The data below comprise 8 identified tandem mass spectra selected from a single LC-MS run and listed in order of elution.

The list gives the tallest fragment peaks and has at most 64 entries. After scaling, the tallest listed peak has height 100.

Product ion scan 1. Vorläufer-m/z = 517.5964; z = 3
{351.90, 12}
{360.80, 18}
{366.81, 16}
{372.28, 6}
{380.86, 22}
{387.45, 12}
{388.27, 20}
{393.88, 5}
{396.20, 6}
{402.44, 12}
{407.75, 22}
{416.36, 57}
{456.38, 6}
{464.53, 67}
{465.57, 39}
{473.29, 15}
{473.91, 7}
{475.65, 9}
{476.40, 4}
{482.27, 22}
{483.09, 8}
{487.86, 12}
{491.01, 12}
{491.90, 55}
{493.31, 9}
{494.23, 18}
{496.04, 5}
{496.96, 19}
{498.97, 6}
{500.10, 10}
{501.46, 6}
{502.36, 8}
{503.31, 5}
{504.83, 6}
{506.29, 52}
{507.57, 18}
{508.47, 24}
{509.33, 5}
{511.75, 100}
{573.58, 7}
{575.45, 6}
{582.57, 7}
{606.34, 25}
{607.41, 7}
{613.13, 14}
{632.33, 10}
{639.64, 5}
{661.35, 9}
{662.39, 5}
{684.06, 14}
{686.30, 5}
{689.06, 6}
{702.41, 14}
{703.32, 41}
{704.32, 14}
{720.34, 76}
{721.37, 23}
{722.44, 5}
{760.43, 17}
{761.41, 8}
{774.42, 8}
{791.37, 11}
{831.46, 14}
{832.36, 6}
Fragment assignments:
y3	388.27
y5	606.34
y6	720.34
y6++	360.80
y7	791.37
y7++	396.20
y11++	613.13
b6	661.35
b7	760.43
b7++	380.86
b8	831.46
b8++	416.36
b13++	689.06
y7-NH3	774.42
b9++ or b4-NH3	473.29
p-H2O+++	511.75
y5 iso1	607.41
b6 iso1	662.39
y6 iso1	721.37
b7 iso1	761.41
b8 iso1	832.36
Call: KPTYGNVANSMNVR
Match probability: 0.99
Other candidates: none
PTMs: none
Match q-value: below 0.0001
Measured neutral mass: 1549.767 Da

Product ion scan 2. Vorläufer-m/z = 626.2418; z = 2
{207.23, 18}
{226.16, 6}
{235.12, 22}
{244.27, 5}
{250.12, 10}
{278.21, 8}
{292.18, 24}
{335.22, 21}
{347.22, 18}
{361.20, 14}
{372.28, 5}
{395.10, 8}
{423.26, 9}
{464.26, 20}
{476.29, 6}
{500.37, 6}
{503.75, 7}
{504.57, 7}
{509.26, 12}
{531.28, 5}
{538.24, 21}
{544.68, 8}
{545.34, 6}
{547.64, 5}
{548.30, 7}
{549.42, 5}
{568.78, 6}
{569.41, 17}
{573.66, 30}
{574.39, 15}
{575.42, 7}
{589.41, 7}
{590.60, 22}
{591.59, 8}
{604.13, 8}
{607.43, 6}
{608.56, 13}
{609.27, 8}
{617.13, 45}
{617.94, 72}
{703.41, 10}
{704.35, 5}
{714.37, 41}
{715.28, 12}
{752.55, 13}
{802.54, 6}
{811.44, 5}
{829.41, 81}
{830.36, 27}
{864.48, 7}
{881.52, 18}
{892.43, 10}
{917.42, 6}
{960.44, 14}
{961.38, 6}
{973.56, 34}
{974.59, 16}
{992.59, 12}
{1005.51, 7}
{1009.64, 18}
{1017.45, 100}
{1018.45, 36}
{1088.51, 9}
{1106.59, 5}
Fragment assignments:
y2	335.22
y3	464.26
y5	714.37
y6	829.41
y7	960.44
y8	1017.45
y8++	509.26
y9	1088.51
y9++	544.68
b2	235.12
b3	292.18
b4	423.26
b5	538.24
b8	917.42
y4-H2O	609.27
y6-H2O	811.44
b6-H2O	607.43
a2	207.23
p-H2O++	617.13
y5 iso1	715.28
y6 iso1	830.36
y7 iso1	961.38
y8 iso1	1018.45
Call: YAGMDSYEC[Carbamidomethyl]R
Match probability: 0.99
Other candidates: none
PTMs: carbamidomethylation on C9
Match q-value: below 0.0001
Protein match: Valine--tRNA ligase (valS, A0AAC9QZK5)
Location: 308-317
Measured neutral mass: 1250.469 Da

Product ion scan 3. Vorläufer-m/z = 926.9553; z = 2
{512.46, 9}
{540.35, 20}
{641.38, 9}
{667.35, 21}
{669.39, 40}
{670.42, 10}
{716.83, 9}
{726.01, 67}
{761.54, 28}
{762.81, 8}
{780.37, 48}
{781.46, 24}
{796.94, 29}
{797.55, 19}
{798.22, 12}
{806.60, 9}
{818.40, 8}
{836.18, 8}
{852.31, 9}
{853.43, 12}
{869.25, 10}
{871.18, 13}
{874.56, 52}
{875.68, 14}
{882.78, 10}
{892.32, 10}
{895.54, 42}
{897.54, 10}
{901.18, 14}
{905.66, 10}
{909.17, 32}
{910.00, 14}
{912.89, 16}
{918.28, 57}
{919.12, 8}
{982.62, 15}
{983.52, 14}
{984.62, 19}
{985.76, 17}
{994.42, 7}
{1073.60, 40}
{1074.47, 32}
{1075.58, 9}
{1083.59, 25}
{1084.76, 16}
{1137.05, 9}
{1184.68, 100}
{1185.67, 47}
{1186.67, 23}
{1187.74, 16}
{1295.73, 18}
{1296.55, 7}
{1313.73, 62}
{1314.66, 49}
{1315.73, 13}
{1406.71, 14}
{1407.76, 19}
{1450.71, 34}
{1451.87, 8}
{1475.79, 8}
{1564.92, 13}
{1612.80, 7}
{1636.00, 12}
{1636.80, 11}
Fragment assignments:
y7	667.35
y8	780.37
y9	895.54
y10	982.62
y11	1083.59
y12	1184.68
y13	1313.73
y14	1450.71
y14++	726.01
y15++	761.54
y16++	796.94
b5	540.35
b6	669.39
b10	1073.60
b11	1186.67
b13	1406.71
b15	1564.92
b16++	818.40
b8-H2O	853.43
b14-H2O	1475.79
a6	641.38
p-H2O++	918.28
b6 iso1	670.42
y8 iso1	781.46
b10 iso1	1074.47
y11 iso1	1084.76
y12 iso1	1185.67
b11 iso1	1187.74
y13 iso1	1314.66
y14 iso1	1451.87
Call: FIAAHETTSDLGYSAAAK
Match probability: 0.99
Other candidates: none
PTMs: none
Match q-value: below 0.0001
Protein match: Beta-ketoacyl-[acyl-carrier-protein] synthase III (fabH, A0AAC9QW30)
Location: 43-60
Measured neutral mass: 1851.896 Da

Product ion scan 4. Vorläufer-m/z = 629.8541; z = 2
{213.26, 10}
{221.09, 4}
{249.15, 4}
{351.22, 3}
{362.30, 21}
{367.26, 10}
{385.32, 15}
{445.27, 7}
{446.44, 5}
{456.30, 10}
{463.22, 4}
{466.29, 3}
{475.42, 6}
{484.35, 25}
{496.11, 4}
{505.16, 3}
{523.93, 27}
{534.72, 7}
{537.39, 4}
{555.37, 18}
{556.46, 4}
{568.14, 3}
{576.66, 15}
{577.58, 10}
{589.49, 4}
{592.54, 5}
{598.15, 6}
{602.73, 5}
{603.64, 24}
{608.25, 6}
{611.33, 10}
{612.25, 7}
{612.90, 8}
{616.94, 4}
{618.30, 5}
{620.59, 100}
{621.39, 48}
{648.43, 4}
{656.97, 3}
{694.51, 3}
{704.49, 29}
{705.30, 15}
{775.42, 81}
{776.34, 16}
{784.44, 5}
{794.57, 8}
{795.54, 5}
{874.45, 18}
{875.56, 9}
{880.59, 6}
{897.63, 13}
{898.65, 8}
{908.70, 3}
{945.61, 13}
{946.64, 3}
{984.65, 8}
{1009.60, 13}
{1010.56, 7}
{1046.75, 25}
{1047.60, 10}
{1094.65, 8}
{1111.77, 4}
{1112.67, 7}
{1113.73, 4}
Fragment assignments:
y3	362.30
y4	475.42
y5	589.49
y6	704.49
y7	775.42
y8	874.45
y9	945.61
y10	1046.75
y10++	523.93
b2	213.26
b4	385.32
b5	484.35
b6	555.37
b8	784.44
b9	897.63
b10	984.65
b11	1112.67
b4-H2O	367.26
b5-H2O	466.29
b6-H2O	537.39
b9-NH3	880.59
b11-H2O	1094.65
p-H2O++	620.59
b6 iso1	556.46
y6 iso1	705.30
y7 iso1	776.34
y8 iso1	875.56
b9 iso1	898.65
y9 iso1	946.64
y10 iso1	1047.60
b11 iso1	1113.73
Call: LVTAVADNLSQK
Match probability: 0.99
Other candidates: none
PTMs: none
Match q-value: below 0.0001
Measured neutral mass: 1257.694 Da

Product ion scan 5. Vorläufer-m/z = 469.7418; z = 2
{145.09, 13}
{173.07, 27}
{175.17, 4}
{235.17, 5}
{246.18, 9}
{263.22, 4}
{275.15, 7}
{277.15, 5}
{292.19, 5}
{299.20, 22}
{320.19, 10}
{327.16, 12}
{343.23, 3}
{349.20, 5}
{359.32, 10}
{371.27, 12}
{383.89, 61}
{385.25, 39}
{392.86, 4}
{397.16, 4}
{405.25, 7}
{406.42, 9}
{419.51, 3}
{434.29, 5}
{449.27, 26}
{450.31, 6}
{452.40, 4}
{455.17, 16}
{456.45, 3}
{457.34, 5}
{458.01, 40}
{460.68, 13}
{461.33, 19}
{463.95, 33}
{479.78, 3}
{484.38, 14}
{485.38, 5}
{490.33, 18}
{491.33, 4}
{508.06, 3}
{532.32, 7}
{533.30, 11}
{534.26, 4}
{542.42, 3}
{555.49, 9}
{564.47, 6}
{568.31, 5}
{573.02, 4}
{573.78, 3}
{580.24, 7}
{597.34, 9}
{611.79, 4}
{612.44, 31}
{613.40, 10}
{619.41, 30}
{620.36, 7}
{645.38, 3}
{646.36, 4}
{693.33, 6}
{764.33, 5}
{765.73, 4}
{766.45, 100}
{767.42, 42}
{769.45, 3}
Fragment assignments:
y1	175.17
y2	246.18
y3	359.32
y4	490.33
y5	619.41
y6	766.45
y6++	383.89
b2	173.07
b3	320.19
b4	449.27
b5	580.24
b6	693.33
b7	764.33
a2	145.09
a3	292.19
p-H2O++	460.68
b4 iso1	450.31
y4 iso1	491.33
y5 iso1	620.36
y6 iso1	767.42
Call: TAFEMLAR
Match probability: 0.99
Other candidates: none
PTMs: none
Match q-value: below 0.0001
Measured neutral mass: 937.469 Da

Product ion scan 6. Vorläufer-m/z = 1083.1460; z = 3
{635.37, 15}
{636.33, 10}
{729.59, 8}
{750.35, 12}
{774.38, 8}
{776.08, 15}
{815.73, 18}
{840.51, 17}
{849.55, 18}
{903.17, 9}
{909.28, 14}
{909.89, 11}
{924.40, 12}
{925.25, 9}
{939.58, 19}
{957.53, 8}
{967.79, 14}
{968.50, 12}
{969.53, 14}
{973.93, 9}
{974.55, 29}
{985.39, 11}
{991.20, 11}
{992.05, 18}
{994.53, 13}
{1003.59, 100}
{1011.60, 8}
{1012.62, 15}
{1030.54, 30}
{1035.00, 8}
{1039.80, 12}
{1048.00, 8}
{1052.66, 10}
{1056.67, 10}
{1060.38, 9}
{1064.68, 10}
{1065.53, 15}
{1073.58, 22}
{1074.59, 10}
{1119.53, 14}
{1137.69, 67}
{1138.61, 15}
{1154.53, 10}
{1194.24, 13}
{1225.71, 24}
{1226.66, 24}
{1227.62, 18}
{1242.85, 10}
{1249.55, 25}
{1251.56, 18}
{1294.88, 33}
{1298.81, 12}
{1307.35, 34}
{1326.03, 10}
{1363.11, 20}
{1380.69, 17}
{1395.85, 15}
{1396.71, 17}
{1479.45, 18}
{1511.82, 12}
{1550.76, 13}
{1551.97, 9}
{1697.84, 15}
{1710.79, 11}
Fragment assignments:
y7	635.37
y8	750.35
y10	1012.62
y13	1380.69
y15	1550.76
y15++	776.08
y19++	973.93
y20++	1039.80
y22++	1137.69
y23++	1194.24
y25++	1294.88
y26++	1363.11
b8	974.55
b15	1697.84
b22++	1249.55
b23++	1307.35
b27++	1479.45
y10-H2O	994.53
b8-NH3	957.53
b15-H2O++	840.51
y9 or b15++	849.55
Call: YIMDHSNIPVMGHSDGIC[Carbamidomethyl]HAYVDASADSGK
Match probability: 0.90
Other candidates: none
PTMs: carbamidomethylation on C18
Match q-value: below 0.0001
Protein match: Gamma-glutamyl phosphate reductase (proA, A0AAC9W596)
Location: 205-234
Measured neutral mass: 3246.416 Da

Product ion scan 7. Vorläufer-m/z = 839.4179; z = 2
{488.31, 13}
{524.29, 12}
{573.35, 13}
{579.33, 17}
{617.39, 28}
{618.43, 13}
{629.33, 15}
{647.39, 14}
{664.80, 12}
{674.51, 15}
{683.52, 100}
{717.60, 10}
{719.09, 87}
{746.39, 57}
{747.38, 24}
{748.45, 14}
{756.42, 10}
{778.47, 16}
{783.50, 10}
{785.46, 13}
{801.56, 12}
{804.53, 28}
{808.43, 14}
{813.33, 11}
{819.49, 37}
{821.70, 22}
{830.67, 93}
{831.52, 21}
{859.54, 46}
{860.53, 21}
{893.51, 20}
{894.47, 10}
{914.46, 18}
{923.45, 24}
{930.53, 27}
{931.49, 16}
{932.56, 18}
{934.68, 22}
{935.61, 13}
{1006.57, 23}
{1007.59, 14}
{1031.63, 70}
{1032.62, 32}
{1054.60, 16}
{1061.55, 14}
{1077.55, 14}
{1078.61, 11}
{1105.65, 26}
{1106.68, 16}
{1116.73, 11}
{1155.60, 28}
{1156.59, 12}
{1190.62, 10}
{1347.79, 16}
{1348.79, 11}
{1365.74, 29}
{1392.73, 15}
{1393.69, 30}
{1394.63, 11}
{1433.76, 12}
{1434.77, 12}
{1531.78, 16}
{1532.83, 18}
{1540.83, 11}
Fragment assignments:
y4	488.31
y5	617.39
y6	746.39
y7	859.54
y8	930.53
y9	1031.63
y13	1433.76
y13++	717.60
b6	647.39
b8	819.49
b9	932.56
b10	1061.55
b11	1190.62
b14	1531.78
b6-H2O	629.33
b9-H2O	914.46
p-H2O++	830.67
y5 iso1	618.43
y6 iso1	747.38
y7 iso1	860.53
y8 iso1	931.49
y9 iso1	1032.62
y13 iso1	1434.77
b14 iso1	1532.83
Call: MLSDSITALEEQNVK
Match probability: 0.99
Other candidates: none
PTMs: none
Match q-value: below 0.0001
Measured neutral mass: 1676.821 Da

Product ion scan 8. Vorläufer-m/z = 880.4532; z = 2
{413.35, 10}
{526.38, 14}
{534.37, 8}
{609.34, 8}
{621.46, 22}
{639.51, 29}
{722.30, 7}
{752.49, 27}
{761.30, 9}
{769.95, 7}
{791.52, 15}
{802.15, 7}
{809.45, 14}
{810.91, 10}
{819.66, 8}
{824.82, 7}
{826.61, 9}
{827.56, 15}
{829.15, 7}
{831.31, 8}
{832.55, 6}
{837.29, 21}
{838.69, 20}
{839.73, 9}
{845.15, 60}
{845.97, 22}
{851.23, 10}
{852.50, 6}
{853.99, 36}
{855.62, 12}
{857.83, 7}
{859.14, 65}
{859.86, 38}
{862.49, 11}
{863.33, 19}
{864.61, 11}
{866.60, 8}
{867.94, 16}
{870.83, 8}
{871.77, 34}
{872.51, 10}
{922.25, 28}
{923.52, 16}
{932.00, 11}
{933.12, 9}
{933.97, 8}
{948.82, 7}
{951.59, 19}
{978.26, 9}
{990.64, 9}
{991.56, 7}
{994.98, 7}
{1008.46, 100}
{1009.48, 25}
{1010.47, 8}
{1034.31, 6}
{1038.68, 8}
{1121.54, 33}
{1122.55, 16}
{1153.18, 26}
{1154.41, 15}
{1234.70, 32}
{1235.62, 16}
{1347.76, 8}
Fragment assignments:
y4	534.37
y6	722.30
y7	837.29
y8	951.59
y9	1008.46
y10	1121.54
y11	1234.70
y12	1347.76
b4	413.35
b5	526.38
b6	639.51
b7	752.49
b8	809.45
b9	923.52
b10	1038.68
b8-H2O	791.52
y5 or b6-H2O	621.46
p-H2O++	871.77
y9 iso1	1009.48
y10 iso1	1122.55
y11 iso1	1235.62
Call: IGELILIGNDTSNNMR
Match probability: 0.99
Other candidates: none
PTMs: none
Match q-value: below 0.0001
Measured neutral mass: 1758.892 Da

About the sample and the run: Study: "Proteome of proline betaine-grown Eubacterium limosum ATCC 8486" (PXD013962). Taxonomy: Eubacterium limosum. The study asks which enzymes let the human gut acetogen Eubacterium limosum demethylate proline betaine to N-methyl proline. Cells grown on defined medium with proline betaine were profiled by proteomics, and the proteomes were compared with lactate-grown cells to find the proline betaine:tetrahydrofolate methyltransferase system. Experimental condition: strain: ATCC 8486; material: cells; medium: defined medium with 50 mM proline betaine; treatment: growth substrate proline betaine. Digestion: trypsin. Instrument: Orbitrap Fusion. Fragment m/z values are accurate only to about 0.5.